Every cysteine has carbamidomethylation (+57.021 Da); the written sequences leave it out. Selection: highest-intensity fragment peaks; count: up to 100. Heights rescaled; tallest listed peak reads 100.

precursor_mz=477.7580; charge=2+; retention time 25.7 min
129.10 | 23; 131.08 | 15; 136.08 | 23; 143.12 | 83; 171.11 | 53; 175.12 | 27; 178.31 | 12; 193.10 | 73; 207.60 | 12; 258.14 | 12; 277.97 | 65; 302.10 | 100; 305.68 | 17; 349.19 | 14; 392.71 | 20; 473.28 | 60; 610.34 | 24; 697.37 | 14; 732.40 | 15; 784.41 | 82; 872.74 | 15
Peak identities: a2 at 143.12 | b2 at 171.11 | y1 at 175.12 | b3 at 258.14 | y5++ at 305.68 | y6++ at 349.19 | y7++ at 392.71 | y4 at 473.28 | y5 at 610.34 | y6 at 697.37 | y7 at 784.41
First choice: GISSHGIQR
Assignment confidence: secure
Mods: none
Chemical formula: C39H67N15O13
Theoretical neutral mass: 953.5043 Da
Precursor mass error: -3.0 ppm
Bonds covered: 5 of 8
Order taken from the database: G1-I2, G6-Q8

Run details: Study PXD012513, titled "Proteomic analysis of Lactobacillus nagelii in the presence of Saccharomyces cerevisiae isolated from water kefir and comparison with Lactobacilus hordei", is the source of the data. The sample: organism: Liquorilactobacillus hordei; strain: TMW 1.1822; material: whole culture cells; treatment: none (single culture); time: 10 hour; medium: water kefir medium. Peptides were generated by digestion with trypsin. Fragmentation by HCD; spectra measured on Q Exactive HF.